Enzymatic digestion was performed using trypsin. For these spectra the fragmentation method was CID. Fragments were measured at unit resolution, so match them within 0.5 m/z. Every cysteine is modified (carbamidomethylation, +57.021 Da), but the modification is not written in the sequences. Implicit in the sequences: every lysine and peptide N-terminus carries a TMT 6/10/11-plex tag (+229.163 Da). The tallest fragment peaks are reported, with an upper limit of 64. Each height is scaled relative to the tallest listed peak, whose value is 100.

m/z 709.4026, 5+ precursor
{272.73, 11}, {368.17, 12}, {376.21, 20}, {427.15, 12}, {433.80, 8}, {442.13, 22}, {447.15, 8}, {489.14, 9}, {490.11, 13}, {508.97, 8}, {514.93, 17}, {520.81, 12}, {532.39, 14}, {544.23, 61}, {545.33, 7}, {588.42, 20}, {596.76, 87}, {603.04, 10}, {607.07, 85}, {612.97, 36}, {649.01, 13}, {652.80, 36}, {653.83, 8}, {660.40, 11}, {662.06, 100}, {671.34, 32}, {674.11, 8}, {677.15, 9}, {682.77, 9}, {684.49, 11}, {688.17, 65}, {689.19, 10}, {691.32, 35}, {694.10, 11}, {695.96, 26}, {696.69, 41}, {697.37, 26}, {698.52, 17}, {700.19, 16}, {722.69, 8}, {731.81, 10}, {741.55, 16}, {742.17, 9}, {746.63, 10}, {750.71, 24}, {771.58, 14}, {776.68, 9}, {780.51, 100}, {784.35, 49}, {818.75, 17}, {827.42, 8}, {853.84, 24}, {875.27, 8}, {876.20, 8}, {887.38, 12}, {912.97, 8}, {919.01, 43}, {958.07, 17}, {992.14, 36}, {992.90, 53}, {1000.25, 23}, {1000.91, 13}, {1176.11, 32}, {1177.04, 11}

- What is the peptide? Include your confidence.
  HLIEDLIIESSKFPAAQPPDPNQPAK
Certainty: secure
Next best: nothing close

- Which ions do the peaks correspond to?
  376.21: y1, 447.15: y2, 544.23: y3, 272.73: y3^2, 596.76: y9^2, 780.51: y13^2, 853.84: y14^2, 827.42: y19^3, 532.39: b7^2, 919.01: b12^2, 992.90: b13^2, 662.06: b13^3, 1176.11: b17^2, 958.07: b22^3, 696.69: y11^2 or b10^2, 545.33: y3+i

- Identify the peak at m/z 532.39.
  m/z 532.39 = b7^2; the first 7 residues (HLIEDLI), charge 2+.

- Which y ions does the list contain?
  y1, y2, y3, y9, y13, y14 and y19.

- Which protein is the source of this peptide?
  Dematin (Dmtn, Q9WV69), residues 161 to 186.